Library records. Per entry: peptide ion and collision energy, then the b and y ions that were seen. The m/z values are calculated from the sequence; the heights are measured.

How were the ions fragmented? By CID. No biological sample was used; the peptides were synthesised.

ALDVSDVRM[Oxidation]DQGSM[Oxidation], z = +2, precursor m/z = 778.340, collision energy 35
253.09 = 6 "y2"
300.16 = 17 "b3"
310.11 = 18 "y3"
399.22 = 13 "b4"
438.17 = 10 "y4"
486.26 = 8 "b5"
502.25 = 2 "b9 2+"
535.72 = 2 "y9 2+"
553.19 = 8 "y5"
579.23 = 8 "y10 2+"
601.28 = 14 "b6"
623.79 = 4 "b11 2+"
628.77 = 21 "y11 2+"
652.30 = 5 "b12 2+"
686.28 = 19 "y12 2+"
695.82 = 30 "b13 2+"
700.23 = 45 "y6"
742.82 = 6 "y13 2+"
856.33 = 100 "y7"
955.40 = 30 "y8"
1003.49 = 14 "b9"
1070.42 = 35 "y9"
1118.51 = 34 "b10"
1157.46 = 67 "y10"
1246.57 = 69 "b11"
1256.52 = 4 "y11"
1303.59 = 20 "b12"
1371.55 = 4 "y12"
1390.63 = 29 "b13"

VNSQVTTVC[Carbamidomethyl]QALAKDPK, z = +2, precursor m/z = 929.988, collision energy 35
359.19 = 2 "y3"
429.21 = 3 "b4"
487.29 = 3 "y4"
515.77 = 1 "y9 2+"
528.28 = 2 "b5"
558.32 = 5 "y5"
666.35 = 4 "y12 2+"
671.41 = 4 "y6"
715.89 = 2 "y13 2+"
730.37 = 3 "b7"
742.45 = 3 "y7"
779.92 = 1 "y14 2+"
808.41 = 6 "b15 2+"
823.43 = 10 "y15 2+"
829.44 = 4 "b8"
856.94 = 5 "b16 2+"
870.50 = 5 "y8"
880.45 = 3 "y16 2+"
989.47 = 1 "b9"
1030.54 = 17 "y9"
1129.60 = 7 "y10"
1188.57 = 3 "b11"
1230.65 = 9 "y11"
1301.65 = 2 "b12"
1331.70 = 17 "y12"
1372.69 = 2 "b13"
1430.77 = 3 "y13"
1500.78 = 2 "b14"
1615.81 = 100 "b15"

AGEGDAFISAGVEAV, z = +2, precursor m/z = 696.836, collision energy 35
318.17 = 5 "y3"
417.23 = 2 "y4"
430.16 = 3 "b5"
474.26 = 7 "y5"
501.19 = 8 "b6"
545.29 = 11 "y6"
632.33 = 91 "y7"
648.26 = 25 "b7"
745.41 = 25 "y8"
761.35 = 100 "b8"
848.38 = 11 "b9"
892.48 = 11 "y9"
919.42 = 13 "b10"
963.51 = 3 "y10"
976.44 = 2 "b11"
1075.51 = 18 "b12"
1204.55 = 18 "b13"
1275.59 = 6 "b14"

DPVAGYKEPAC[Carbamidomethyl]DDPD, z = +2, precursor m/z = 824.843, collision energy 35
231.10 = 5 "y2"
312.16 = 15 "b3"
346.12 = 9 "y3"
383.19 = 16 "b4"
440.21 = 14 "b5"
461.15 = 3 "y4"
514.76 = 2 "b10 2+"
594.77 = 5 "b11 2+"
603.28 = 88 "b6"
605.24 = 32 "y10 2+"
621.18 = 17 "y5"
633.75 = 3 "y11 2+"
652.28 = 7 "b12 2+"
669.27 = 7 "y12 2+"
692.22 = 7 "y6"
709.80 = 31 "b13 2+"
718.80 = 11 "y13 2+"
731.37 = 21 "b7"
758.32 = 40 "b14 2+"
767.33 = 76 "y14 2+"
789.27 = 67 "y7"
860.41 = 64 "b8"
918.31 = 28 "y8"
957.47 = 4 "b9"
1028.50 = 39 "b10"
1046.41 = 44 "y9"
1188.54 = 23 "b11"
1209.47 = 20 "y10"
1266.49 = 56 "y11"
1303.56 = 24 "b12"
1337.53 = 32 "y12"
1418.59 = 100 "b13"
1436.60 = 2 "y13"

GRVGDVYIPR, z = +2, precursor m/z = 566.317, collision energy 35
175.12 = 4 "y1"
214.13 = 5 "b2"
272.17 = 12 "y2"
385.26 = 4 "y3"
479.26 = 1 "b9 2+"
485.25 = 100 "b5"
537.81 = 3 "y9 2+"
548.32 = 22 "y4"
584.32 = 3 "b6"
647.39 = 98 "y5"
747.38 = 9 "b7"
762.41 = 4 "y6"
819.44 = 14 "y7"
860.46 = 23 "b8"
918.50 = 18 "y8"
957.52 = 3 "b9"

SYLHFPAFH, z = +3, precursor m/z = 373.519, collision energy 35
156.08 = 3 "y1"
236.12 = 3 "y4 2+"
251.10 = 13 "b2"
309.66 = 2 "y5 2+"
324.66 = 4 "b5 2+"
364.19 = 5 "b3"
434.73 = 100 "y7 2+"
471.24 = 5 "y4"
501.25 = 2 "b4"
516.26 = 8 "y8 2+"
618.30 = 2 "y5"

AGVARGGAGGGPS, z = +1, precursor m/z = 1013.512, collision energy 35
299.17 = 3 "b4"
374.17 = 5 "y5"
455.27 = 100 "b5"
502.23 = 4 "y7"
512.29 = 16 "b6"
559.25 = 36 "y8"
569.32 = 13 "b7"
640.35 = 21 "b8"
697.37 = 26 "b9"
715.35 = 26 "y9"
754.40 = 52 "b10"
786.39 = 19 "y10"
811.42 = 63 "b11"
885.45 = 36 "y11"
908.47 = 98 "b12"
942.48 = 10 "y12"

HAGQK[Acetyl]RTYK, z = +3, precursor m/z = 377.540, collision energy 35
147.11 = 13 "y1"
209.10 = 22 "b2"
266.12 = 1 "b3"
282.65 = 28 "b5 2+"
284.17 = 18 "y4 2+"
310.18 = 3 "y2"
360.70 = 42 "b6 2+"
369.22 = 100 "y5 2+"
394.18 = 14 "b4"
411.22 = 22 "y3"
461.76 = 59 "y7 2+"
492.75 = 65 "b8 2+"
497.28 = 87 "y8 2+"
567.32 = 2 "y4"
720.39 = 2 "b6"
737.43 = 2 "y5"
865.49 = 1 "y6"

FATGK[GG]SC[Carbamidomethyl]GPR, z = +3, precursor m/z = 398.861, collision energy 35
175.12 = 2 "y1"
219.11 = 24 "b2"
245.12 = 5 "y4 2+"
272.17 = 5 "y2"
288.63 = 9 "y5 2+"
310.16 = 3 "b5 2+"
320.16 = 31 "b3"
329.19 = 24 "y3"
353.68 = 6 "b6 2+"
377.18 = 7 "b4"
409.70 = 3 "y6 2+"
433.69 = 4 "b7 2+"
438.21 = 15 "y7 2+"
462.21 = 2 "b8 2+"
488.74 = 100 "y8 2+"
489.22 = 61 "y4"
524.25 = 12 "y9 2+"
576.26 = 9 "y5"
619.32 = 3 "b5"

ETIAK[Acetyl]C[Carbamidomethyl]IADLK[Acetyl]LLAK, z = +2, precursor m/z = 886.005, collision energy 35
331.23 = 10 "y3"
344.18 = 2 "b3"
415.22 = 2 "b4"
444.32 = 17 "y4"
585.32 = 8 "b5"
614.42 = 26 "y5"
664.35 = 3 "b11 2+"
678.90 = 16 "y11 2+"
714.42 = 10 "y12 2+"
720.89 = 5 "b12 2+"
727.51 = 22 "y6"
745.35 = 4 "b6"
770.96 = 14 "y13 2+"
777.43 = 3 "b13 2+"
812.95 = 4 "b14 2+"
821.48 = 1 "y14 2+"
842.53 = 40 "y7"
858.44 = 9 "b7"
913.57 = 61 "y8"
929.48 = 5 "b8"
1026.66 = 39 "y9"
1044.50 = 7 "b9"
1157.59 = 7 "b10"
1186.69 = 100 "y10"
1327.69 = 11 "b11"
1356.79 = 22 "y11"
1427.83 = 13 "y12"
1440.78 = 8 "b12"
1553.86 = 9 "b13"
1624.90 = 5 "b14"

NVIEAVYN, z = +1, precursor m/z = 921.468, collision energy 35
296.12 = 2 "y2"
327.20 = 3 "b3"
456.25 = 5 "b4"
466.23 = 3 "y4"
527.28 = 34 "b5"
595.27 = 5 "y5"
626.35 = 100 "b6"
708.36 = 6 "y6"
789.41 = 74 "b7"